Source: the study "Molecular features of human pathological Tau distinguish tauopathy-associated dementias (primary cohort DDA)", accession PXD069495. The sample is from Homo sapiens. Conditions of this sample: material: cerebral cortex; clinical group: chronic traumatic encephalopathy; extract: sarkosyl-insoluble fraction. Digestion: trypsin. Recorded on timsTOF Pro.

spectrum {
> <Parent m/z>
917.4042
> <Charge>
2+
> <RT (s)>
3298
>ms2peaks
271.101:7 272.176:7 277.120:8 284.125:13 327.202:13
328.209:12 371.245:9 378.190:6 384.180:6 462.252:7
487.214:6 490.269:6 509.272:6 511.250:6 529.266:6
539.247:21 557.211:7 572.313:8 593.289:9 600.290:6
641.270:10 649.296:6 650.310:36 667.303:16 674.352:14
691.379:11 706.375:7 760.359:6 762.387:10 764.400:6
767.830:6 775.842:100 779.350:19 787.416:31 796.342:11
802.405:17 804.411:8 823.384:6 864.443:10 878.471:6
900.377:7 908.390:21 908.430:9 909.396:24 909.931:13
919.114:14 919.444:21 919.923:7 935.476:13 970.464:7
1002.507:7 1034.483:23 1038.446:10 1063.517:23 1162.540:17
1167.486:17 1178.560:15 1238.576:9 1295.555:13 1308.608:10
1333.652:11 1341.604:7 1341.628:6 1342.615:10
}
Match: GPEPSAQEQMEGMLC[Propionamide]R, 0.99
Modified residues: propionamide on C15 | Chemical formula: C73H120N22O27S3 | Calculated mass: 1832.7855 Da | Precursor error: +4.5 ppm | Intensity explained: 37% | Backbone bonds with an ion: 8 of 15 | Taxon: Homo sapiens | Observed mass: 1832.794 Da
Ion assignments:
775.842  y13²⁺
650.310  y5
539.247  b6
908.390  precursor-H2O²⁺
779.350  y6
1167.486  y9
667.303  b7
1295.555  y10
284.125  b3
796.342  b8
1038.446  y8
593.289  y4
462.252  y3
649.296  b7-H2O
511.250  a6